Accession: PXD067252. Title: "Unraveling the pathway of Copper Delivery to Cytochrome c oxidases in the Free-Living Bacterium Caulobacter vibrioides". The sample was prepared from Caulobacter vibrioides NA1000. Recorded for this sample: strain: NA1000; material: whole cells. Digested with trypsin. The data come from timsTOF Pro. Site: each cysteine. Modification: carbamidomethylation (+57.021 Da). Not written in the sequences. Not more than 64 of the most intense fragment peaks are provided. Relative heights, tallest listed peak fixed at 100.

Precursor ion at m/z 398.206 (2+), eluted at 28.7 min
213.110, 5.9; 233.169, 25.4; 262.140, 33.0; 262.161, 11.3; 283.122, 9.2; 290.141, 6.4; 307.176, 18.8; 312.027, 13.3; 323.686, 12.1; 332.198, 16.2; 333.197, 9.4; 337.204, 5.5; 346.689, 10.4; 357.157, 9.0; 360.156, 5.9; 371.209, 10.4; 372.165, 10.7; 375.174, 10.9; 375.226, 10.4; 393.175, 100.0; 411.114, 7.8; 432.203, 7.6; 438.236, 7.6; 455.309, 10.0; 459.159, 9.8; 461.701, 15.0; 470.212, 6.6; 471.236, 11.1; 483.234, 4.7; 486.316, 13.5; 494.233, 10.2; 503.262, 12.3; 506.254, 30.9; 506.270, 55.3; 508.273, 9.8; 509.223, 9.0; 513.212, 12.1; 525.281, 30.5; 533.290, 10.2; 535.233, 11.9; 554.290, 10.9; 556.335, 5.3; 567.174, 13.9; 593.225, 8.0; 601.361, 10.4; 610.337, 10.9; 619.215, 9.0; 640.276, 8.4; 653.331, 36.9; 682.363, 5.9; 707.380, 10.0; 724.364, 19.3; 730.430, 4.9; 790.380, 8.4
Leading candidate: AAFLMDK
Conf.: confident
PTMs: none
Bond coverage: 5 of 6
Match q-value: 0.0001
Protein match: Ferrous iron transport protein B (CCNA_00749, A0A0H3C5G5)
Position in protein: 325-331
Species: Caulobacter vibrioides
Order not shown by the fragments: D6-K7
Matched peaks: 262.140 (y2), 332.198 (int(AFL)), 360.156 (int(LMD)), 375.174 (y3-H2O), 393.175 (y3), 506.270 (y4), 653.331 (y5), 724.364 (y6)